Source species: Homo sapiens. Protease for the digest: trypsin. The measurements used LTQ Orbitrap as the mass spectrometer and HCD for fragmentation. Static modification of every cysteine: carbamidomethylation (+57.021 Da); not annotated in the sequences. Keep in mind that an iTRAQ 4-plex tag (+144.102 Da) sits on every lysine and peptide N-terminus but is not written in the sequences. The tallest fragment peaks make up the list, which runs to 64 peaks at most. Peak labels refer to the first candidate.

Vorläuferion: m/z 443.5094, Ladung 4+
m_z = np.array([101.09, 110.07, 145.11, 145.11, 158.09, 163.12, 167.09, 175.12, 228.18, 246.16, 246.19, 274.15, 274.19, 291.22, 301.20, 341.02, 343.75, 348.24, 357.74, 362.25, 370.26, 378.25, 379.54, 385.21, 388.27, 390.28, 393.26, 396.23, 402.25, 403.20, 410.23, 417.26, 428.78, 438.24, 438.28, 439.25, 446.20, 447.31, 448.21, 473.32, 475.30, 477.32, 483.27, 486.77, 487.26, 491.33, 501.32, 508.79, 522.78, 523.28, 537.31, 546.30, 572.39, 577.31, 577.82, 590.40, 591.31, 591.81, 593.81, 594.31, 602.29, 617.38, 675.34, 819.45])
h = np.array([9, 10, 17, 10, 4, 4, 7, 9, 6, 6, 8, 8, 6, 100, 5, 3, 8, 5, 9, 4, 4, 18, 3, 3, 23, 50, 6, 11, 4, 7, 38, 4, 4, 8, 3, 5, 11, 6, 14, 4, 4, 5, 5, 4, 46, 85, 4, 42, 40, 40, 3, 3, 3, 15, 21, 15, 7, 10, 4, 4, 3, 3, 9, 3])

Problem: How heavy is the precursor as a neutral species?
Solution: It is 1770.008 Da, since (m/z − 1.00728) × 4 gives that value.

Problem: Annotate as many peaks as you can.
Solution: 291.22 y1 +K, 390.28 y2 +V, 491.33 y3 +T, 590.40 y4 +V, 274.15 b1 +E, 403.20 b2 +E, 819.45 b5 +SGK, 410.23 b5^2, 487.26 b7^2 +PG, 522.78 b8^2 +A, 591.31 b9^2 +H, 274.19 y1-NH3, 473.32 y3-H2O, 572.39 y4-H2O, 246.16 a1, 439.25 precursor-NH3^4, 370.26 internal-KP, 417.26 internal-SGK, 546.30 internal-ESGK, 110.07 immonium H, 523.28 b8^2 13C

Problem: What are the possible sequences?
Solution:
1. EESGKPGAHVTVK 0.99

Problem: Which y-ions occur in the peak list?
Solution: y1, y2, y3 and y4.

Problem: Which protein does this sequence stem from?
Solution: Heterogeneous nuclear ribonucleoproteins A2/B1 (HNRNPA2B1, P22626), residues 100 to 112.